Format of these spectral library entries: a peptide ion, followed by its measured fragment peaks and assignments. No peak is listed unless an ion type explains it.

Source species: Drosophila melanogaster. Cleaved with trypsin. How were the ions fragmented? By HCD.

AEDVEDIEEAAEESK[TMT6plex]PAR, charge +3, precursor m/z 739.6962
102.055:0.412 "immonium E"
141.102:0.054 "PA-CO internal"
143.082:0.039 "AA internal"
158.092:0.040 "y1-NH3"
169.097:0.111 "PA internal"
173.092:1.000 "a2"
175.119:0.273 "y1"
183.076:0.055 "b2-H2O"
187.108:0.806 "DV-CO internal"
199.071:0.138 "ES-H2O internal"
201.087:0.898 "b2"
201.123:0.410 "VE-CO internal"
215.103:0.246 "DV internal"
215.139:0.073 "IE-CO internal"
217.082:0.094 "ES internal"
227.066:0.336 "ED-H2O internal"
229.118:0.208 "VE internal"
229.130:0.035 "y2-NH3"
230.170:0.508 "whole tag"
231.098:0.071 "EE-CO internal"
241.082:0.102 "EE-H2O internal"
243.134:0.109 "IE internal"
245.077:0.567 "ED internal"
259.092:0.164 "EE internal"
298.103:0.073 "b3-H2O"
312.119:0.085 "EEA-H2O internal"
316.114:0.687 "b3"
326.135:0.054 "EDV-H2O internal"
326.182:0.117 "y3-NH3"
330.130:0.074 "EEA internal"
340.150:0.076 "EDI-H2O internal"
343.209:0.242 "y3"
344.145:0.178 "EDV internal"
358.160:0.108 "EDI internal"
394.253:0.040 "y5 2+"
445.297:0.090 "SK[TMT6plex] internal"
458.774:0.044 "y6 2+"
459.172:0.064 "DVED internal"
558.815:0.042 "y8 2+"
594.333:0.060 "y9 2+"
770.472:0.052 "y5-NH3"
787.499:0.123 "y5"
916.543:0.065 "y6"
1028.560:0.035 "y7-NH3"
1045.583:0.080 "y7"
1116.621:0.101 "y8"
1187.659:0.123 "y9"
1316.704:0.070 "y10"
1445.745:0.062 "y11"
Confidence: almost certain, 99%

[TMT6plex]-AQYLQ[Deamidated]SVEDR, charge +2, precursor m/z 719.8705
112.087:0.133 "immonium R-NH3"
136.076:0.526 "immonium Y"
158.093:0.238 "y1-NH3"
159.113:0.067 "SV-CO internal"
175.119:1.000 "y1"
187.108:0.062 "SV internal"
199.072:0.075 "Q[Deamidated]S-H2O internal"
217.082:0.054 "Q[Deamidated]S internal"
230.170:0.687 "whole tag"
273.120:0.098 "y2-NH3"
273.212:0.156 "a1"
290.146:0.342 "y2"
301.207:0.230 "b1"
401.272:0.110 "a2"
429.267:0.333 "b2"
564.335:0.099 "a3"
592.331:0.368 "b3"
605.290:0.196 "y5"
677.419:0.062 "a4"
705.415:0.242 "b4"
734.327:0.051 "y6"
806.462:0.052 "a5"
834.458:0.258 "b5"
847.418:0.095 "y7"
903.481:0.117 "b6-H2O"
921.491:0.216 "b6"
1010.480:0.128 "y8"
1121.513:0.053 "y9-NH3"
1138.542:0.114 "y9"
1264.626:0.081 "b9"
Confidence: almost certain, 99%